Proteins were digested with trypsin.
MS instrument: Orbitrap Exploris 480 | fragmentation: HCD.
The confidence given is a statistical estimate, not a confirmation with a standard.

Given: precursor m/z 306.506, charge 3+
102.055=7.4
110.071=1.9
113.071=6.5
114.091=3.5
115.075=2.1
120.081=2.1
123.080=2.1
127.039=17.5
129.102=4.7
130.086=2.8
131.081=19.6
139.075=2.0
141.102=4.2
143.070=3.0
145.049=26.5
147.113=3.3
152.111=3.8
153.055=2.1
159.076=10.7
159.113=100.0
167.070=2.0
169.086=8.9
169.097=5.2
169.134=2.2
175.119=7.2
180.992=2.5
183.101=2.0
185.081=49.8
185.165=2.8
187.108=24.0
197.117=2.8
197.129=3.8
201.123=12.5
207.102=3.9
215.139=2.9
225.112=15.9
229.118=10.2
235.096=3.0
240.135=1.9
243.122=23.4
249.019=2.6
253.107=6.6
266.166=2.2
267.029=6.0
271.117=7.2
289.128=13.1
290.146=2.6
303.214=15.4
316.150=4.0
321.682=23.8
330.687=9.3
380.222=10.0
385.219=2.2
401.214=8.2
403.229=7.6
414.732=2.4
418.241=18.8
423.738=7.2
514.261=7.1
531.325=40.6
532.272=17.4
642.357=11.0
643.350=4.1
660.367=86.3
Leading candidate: ASVEIDRK
Certainty: 0.99
Intensity explained: 42%
Protein: Large ribosomal subunit protein bL20 (rplT, A0ABZ1U7Y4)
Residues: 86-93
Species: Kitasatospora purpeofusca
Measured neutral mass: 916.496 Da
Order taken from the database: none
Interpreted peaks: 102.055 -> immonium E, 129.102 -> y1-H2O, 130.086 -> y1-NH3, 131.081 -> a2, 147.113 -> y1, 152.111 -> y2²⁺, 159.076 -> b2, 240.135 -> b3-H2O, 266.166 -> y4²⁺, 303.214 -> y2, 316.150 -> int SVE, 321.682 -> y5-H2O²⁺, 330.687 -> y5²⁺, 380.222 -> y6²⁺, 385.219 -> int IDR, 401.214 -> y3-NH3, 414.732 -> y7-H2O²⁺, 418.241 -> y3, 423.738 -> y7²⁺, 514.261 -> int EIDR, 531.325 -> y4, 642.357 -> y5-H2O, 660.367 -> y5